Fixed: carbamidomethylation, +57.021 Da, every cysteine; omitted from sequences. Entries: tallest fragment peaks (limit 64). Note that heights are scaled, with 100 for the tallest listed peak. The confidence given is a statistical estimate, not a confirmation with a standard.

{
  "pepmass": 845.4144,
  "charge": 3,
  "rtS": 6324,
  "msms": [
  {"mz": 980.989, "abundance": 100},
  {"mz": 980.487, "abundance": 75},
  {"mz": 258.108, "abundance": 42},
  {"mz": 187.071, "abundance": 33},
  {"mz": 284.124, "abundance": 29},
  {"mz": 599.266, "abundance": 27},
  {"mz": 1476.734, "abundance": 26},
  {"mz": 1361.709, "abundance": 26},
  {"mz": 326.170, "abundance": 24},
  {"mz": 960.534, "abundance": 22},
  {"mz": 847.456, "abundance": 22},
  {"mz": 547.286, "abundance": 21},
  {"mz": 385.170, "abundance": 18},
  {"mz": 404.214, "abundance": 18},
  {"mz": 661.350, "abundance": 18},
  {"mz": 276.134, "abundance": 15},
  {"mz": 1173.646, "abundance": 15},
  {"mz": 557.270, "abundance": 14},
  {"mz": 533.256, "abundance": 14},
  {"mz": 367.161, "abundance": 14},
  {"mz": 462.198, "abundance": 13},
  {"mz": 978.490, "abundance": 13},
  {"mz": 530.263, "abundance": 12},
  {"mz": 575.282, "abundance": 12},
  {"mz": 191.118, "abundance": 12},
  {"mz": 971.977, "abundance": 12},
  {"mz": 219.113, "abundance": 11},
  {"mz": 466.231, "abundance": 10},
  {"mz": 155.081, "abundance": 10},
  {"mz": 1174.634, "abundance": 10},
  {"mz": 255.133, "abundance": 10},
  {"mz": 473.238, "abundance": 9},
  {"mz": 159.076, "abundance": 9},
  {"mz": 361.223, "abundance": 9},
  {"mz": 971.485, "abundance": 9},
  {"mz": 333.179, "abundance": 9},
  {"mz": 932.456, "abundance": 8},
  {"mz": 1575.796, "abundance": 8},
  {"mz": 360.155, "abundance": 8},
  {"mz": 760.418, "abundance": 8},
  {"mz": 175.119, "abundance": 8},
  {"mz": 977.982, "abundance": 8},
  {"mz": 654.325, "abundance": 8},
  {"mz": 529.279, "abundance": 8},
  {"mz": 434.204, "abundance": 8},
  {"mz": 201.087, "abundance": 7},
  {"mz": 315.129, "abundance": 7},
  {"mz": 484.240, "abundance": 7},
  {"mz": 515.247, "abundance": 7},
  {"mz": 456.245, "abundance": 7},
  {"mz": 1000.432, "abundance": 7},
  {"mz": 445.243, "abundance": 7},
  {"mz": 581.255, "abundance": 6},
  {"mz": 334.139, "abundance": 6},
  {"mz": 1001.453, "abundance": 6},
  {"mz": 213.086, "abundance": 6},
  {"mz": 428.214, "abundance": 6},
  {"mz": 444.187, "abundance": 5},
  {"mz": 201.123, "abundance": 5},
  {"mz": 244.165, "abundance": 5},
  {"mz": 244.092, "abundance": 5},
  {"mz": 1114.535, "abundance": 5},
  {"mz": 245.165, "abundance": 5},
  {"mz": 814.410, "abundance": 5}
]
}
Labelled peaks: 333.179 is y(3), 404.214 is y(4), 533.256 is y(5), 661.350 is y(6), 760.418 is y(7), 847.456 is y(8), 960.534 is y(9), 1173.646 is y(11), 1361.709 is y(13), 1476.734 is y(14), 1575.796 is y(15), 980.487 is y(19)^2+, 187.071 is b(2), 258.108 is b(3), 462.198 is b(5), 575.282 is b(6), 515.247 is y(5)-H2O, 971.485 is y(19)-H2O^2+, 971.977 is y(19)-NH3^2+, 444.187 is b(5)-H2O, 557.270 is b(6)-H2O, 654.325 is b(7)-H2O, 159.076 is a(2), 434.204 is a(5), 547.286 is a(6), 155.081 is internal PG, 191.118 is internal AF-CO, 201.087 is internal EA, 201.123 is internal TV, 219.113 is internal AF, 276.134 is internal AFG, 284.124 is internal PGE, 385.170 is internal PGET, 484.240 is internal PGETV, 599.266 is internal PGETVD, 980.989 is y(19)^2+ isotope
Assignment: GEAFGIPGETVDGMNVLSVKEAGEK (fairly high, 90%)
Modifications: none
Calculated monoisotopic mass: 2533.2370 Da
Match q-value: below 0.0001
Species: Ruegeria pomeroyi
Order not fixed by the main ion series: G1-E2, F4-G5, P7-T10, G13-M14, N15-V16, G23-K25

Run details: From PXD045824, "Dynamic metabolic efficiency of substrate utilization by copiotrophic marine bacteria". Species in the dataset: Alteromonas macleodii and Ruegeria pomeroyi DSS-3. Conditions of this sample: strain: DSS-3; material: cells; medium: acetate. The proteins were cleaved with trypsin. Data were collected on Orbitrap Fusion.